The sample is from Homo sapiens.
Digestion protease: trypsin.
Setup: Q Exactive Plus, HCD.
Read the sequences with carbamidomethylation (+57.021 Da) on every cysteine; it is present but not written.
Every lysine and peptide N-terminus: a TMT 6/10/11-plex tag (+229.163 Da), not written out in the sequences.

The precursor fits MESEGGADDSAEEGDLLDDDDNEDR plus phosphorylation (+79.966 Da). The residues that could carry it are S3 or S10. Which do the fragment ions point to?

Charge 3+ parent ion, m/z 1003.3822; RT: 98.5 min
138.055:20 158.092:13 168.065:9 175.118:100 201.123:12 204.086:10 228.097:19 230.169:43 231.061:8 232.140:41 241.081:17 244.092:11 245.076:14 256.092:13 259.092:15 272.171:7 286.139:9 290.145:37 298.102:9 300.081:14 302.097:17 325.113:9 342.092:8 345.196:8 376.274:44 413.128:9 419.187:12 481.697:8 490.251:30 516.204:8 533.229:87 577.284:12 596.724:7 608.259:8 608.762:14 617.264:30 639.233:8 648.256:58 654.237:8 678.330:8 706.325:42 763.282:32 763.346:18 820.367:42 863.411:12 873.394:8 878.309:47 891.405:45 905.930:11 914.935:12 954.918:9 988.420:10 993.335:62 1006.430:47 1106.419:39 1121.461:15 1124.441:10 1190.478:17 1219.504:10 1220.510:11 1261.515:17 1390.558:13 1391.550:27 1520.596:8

Localized to S10: MESEGGADDS[+79.9663]AEEGDLLDDDDNEDR. Fits S10, not S3: b(6)+ at 820.367, b(7)+ at 891.405 and b(8)+ at 1006.430.

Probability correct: 0.99
Assigned peaks:
175.118  y(1)+
290.145  y(2)+
419.187  y(3)+
533.229  y(4)+
648.256  y(5)+
763.282  y(6)+
878.309  y(7)+
993.335  y(8)+
1106.419  y(9)+
1219.504  y(10)+
1391.550  y(12)+
1520.596  y(13)+
490.251  b(2)+
577.284  b(3)+
706.325  b(4)+
763.346  b(5)+
820.367  b(6)+
891.405  b(7)+
1006.430  b(8)+
1121.461  b(9)+
158.092  y(1)-NH3+
516.204  y(4)-NH3+
873.394  b(7)-H2O+
988.420  b(8)-H2O+
1190.478  b(10)-H3PO4+
1261.515  b(11)-H3PO4+
1390.558  b(12)-H3PO4+
678.330  a(4)+
863.411  a(7)+
231.061  int(DD)
241.081  int(EE-H2O)
244.092  int(NE)
245.076  int(ED)
259.092  int(EE)
286.139  int(GDL)
302.097  int(ADD)
230.169  whole tag
1220.510  y(10)+ 13C